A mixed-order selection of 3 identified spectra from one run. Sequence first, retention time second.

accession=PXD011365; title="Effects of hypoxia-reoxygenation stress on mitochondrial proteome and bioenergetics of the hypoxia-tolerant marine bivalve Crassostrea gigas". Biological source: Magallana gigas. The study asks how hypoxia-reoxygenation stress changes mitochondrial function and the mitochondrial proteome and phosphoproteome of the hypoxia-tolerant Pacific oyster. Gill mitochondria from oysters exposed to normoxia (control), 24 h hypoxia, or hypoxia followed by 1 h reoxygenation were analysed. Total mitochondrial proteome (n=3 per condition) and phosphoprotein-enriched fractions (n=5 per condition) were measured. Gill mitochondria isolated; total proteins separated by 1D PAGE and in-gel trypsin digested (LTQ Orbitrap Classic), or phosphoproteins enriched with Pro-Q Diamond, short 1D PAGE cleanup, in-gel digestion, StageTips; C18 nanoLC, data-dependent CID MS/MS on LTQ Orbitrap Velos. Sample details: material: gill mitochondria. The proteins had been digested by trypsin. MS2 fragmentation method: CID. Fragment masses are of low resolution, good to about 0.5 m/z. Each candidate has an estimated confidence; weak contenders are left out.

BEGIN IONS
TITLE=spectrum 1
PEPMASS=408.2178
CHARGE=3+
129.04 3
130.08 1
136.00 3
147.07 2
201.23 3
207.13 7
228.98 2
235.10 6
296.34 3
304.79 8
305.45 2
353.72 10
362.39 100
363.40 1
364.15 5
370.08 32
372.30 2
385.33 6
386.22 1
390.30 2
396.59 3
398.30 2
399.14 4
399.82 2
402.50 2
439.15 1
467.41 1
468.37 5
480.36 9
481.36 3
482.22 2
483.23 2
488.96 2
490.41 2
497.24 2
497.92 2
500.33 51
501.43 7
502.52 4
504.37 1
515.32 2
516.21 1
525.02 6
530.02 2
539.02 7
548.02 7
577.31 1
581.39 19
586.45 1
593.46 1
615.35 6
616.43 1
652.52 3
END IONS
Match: DIRDDKGYLK, 99%
Interpreted peaks: 136.00 -> imm(Y), 201.23 -> a2, 304.79 -> y5(2+), 362.39 -> y6(2+), 370.08 -> y9(3+), 385.33 -> b3, 386.22 -> b3 M+1, 480.36 -> y4, 481.36 -> y4 M+1, 497.92 -> y8(2+), 500.33 -> b4, 501.43 -> b4 M+1, 539.02 -> b9(2+), 615.35 -> b5, 616.43 -> b5 M+1
Retention time: 26.8 min

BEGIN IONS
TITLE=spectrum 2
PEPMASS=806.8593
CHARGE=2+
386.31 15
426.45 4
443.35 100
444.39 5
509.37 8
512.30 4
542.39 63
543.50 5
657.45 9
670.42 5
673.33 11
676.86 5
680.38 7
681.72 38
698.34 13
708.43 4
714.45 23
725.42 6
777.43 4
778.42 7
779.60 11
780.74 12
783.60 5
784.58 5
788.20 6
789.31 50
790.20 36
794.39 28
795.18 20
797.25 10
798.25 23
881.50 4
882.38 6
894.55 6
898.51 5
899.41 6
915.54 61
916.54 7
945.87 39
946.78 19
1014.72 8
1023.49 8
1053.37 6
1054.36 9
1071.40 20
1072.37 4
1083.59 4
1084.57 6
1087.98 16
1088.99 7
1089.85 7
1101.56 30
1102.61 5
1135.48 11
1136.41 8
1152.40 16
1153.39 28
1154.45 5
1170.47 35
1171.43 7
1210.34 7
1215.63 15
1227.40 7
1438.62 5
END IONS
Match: YSFNWNSGDVGPNR, 99%
Interpreted peaks: 386.31 -> y3, 443.35 -> y4, 444.39 -> y4 M+1, 512.30 -> b4, 542.39 -> y5, 543.50 -> y5 M+1, 657.45 -> y6, 670.42 -> a5, 680.38 -> b5-H2O, 681.72 -> y12(2+), 698.34 -> b5, 714.45 -> y7, 725.42 -> y13(2+), 794.39 -> b6-H2O, 798.25 -> precursor-H2O(2+), 881.50 -> b7-H2O, 882.38 -> b7-NH3, 898.51 -> y9-NH3, 899.41 -> b7, 915.54 -> y9, 916.54 -> y9 M+1, 1071.40 -> b9, 1072.37 -> b9 M+1, 1083.59 -> y10-H2O, 1084.57 -> y10-NH3, 1101.56 -> y10, 1102.61 -> y10 M+1, 1170.47 -> b10, 1171.43 -> b10 M+1, 1215.63 -> y11, 1438.62 -> b13
Retention time: 53.3 min

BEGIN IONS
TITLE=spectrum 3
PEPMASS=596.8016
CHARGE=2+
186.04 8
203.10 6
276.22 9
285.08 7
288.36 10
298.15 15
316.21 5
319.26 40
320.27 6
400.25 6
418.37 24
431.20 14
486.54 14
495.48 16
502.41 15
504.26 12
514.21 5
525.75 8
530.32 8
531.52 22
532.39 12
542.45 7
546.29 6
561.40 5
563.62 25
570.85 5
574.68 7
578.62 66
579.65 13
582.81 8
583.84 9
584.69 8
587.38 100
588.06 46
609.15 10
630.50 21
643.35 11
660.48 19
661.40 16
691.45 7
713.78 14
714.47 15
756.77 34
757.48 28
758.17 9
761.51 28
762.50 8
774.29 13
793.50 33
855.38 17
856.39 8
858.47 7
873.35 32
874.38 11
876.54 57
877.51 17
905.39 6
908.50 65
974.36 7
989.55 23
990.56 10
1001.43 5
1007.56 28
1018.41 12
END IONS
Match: ANVDYQDVIR, 99%
Interpreted peaks: 186.04 -> b2, 288.36 -> y2, 400.25 -> b4, 502.41 -> y4, 504.26 -> y8(2+), 546.29 -> b5-NH3, 561.40 -> y9(2+), 587.38 -> precursor-H2O(2+), 630.50 -> y5, 691.45 -> b6, 793.50 -> y6, 905.39 -> b8, 908.50 -> y7, 989.55 -> y8-H2O, 990.56 -> y8-H2O M+1, 1007.56 -> y8
Retention time: 42.3 min